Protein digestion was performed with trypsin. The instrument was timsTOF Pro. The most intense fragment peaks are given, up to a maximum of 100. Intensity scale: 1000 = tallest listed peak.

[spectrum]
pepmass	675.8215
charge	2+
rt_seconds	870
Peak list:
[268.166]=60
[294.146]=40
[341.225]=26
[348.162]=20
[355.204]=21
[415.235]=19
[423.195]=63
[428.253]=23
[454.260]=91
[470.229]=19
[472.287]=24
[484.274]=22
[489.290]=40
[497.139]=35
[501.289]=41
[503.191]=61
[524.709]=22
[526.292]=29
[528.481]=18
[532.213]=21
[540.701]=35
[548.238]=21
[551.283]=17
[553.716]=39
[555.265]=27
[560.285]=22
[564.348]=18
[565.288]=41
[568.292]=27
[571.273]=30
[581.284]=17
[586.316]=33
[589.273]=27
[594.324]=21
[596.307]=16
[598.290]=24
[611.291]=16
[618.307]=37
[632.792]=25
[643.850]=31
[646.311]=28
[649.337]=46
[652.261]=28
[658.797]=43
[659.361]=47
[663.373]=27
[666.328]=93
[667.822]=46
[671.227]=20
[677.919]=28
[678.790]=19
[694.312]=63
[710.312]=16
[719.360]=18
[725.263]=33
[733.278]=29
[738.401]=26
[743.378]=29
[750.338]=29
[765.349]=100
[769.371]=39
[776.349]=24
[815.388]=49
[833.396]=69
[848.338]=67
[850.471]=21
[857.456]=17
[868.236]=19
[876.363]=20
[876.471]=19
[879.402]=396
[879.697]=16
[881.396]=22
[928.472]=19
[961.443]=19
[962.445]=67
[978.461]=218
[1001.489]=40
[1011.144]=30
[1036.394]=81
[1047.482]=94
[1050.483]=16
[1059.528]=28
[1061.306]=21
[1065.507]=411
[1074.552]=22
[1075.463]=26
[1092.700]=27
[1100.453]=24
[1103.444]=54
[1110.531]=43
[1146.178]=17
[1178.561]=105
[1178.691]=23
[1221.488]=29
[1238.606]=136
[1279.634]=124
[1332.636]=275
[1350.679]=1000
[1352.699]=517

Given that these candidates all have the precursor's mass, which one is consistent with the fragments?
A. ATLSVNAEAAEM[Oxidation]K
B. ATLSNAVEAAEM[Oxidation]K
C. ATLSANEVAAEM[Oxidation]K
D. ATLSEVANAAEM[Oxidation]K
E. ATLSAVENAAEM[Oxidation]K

Answer: A, ATLSVNAEAAEM[Oxidation]K. The b and y ion matches total 11 for A, 8 for B, 7 for C, 8 for D and 7 for E.

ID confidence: probable
Fragment matches: 268.166 [b3-H2O] | 294.146 [y2] | 355.204 [b4-H2O] | 423.195 [y3] | 454.260 [b5-H2O] | 472.287 [b5] | 548.238 [y5-NH3] | 581.284 [y11-NH3^2] | 586.316 [b6] | 694.312 [y6] | 765.349 [y7] | 769.371 [b8-NH3] | 857.456 [b9] | 879.402 [y8] | 928.472 [b10] | 961.443 [y9-NH3] | 978.461 [y9] | 1001.489 [y10-CH4SO] | 1047.482 [y10-H2O] | 1065.507 [y10] | 1178.561 [y11] | 1279.634 [y12]